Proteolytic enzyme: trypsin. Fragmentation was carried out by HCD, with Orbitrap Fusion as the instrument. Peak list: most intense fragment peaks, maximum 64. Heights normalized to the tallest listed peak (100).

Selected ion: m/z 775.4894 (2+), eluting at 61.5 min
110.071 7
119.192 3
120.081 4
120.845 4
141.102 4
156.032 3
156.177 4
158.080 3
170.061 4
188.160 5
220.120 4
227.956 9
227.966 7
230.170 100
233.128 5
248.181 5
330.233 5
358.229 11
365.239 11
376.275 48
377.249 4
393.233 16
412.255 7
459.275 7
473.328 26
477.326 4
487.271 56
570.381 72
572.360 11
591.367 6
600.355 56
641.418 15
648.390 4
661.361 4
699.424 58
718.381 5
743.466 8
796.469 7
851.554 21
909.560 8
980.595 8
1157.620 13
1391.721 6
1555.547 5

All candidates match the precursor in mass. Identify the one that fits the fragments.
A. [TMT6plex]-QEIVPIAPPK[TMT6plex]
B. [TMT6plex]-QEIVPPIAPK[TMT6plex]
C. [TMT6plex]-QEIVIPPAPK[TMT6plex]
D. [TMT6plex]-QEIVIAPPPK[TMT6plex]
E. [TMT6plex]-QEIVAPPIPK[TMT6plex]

Pick A, [TMT6plex]-QEIVPIAPPK[TMT6plex].

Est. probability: 99%
Assigned peaks: tag ion at 230.170, y3 at 570.381, b4 at 699.424, b2 at 487.271, b3 at 600.355, y1 at 376.275, y2 at 473.328, y6 at 851.554, y4 at 641.418, a3 at 572.360, b1 at 358.229, b6 at 909.560, b7 at 980.595, b5 at 796.469, a2 at 459.275, a1 at 330.233